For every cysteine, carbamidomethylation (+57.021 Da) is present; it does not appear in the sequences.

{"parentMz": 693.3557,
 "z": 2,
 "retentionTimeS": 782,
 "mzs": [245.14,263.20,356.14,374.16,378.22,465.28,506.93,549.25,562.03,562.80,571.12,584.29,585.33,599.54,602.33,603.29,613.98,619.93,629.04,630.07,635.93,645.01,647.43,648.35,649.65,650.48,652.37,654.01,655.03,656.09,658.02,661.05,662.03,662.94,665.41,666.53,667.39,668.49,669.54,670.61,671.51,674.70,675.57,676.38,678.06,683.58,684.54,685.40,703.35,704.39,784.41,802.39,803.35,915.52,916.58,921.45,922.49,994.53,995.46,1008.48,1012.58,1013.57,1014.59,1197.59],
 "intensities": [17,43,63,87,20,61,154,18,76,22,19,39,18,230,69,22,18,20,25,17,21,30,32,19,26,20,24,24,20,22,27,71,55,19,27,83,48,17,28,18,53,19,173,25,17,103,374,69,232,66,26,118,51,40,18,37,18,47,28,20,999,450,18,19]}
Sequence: STGQPLVTHSGSSK 99%
Modifications: none; Intensity explained: 70%; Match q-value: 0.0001; Precursor neutral mass: 1384.697 Da; Residues whose order the peaks leave open: S1-T2, G3-Q4, G11-K14
Fragment annotation: {"378.22": "y4", "465.28": "y5", "602.33": "y6", "703.35": "y7", "802.39": "y8", "915.52": "y9", "1012.58": "y10", "506.93": "y10++", "599.54": "y12++", "374.16": "b4", "683.58": "b7", "921.45": "b9", "994.53": "y10-H2O", "356.14": "b4-H2O", "665.41": "b7-H2O", "684.54": "precursor-H2O++", "603.29": "y6 isotope", "704.39": "y7 isotope", "803.35": "y8 isotope", "916.58": "y9 isotope", "922.49": "b9 isotope", "1013.57": "y10 isotope"}

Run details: Instrument used: Orbitrap Fusion ETD. Fragmentation used: CID. The fragment scans are low resolution (about ±0.5 m/z). The sample consists of synthetic peptides.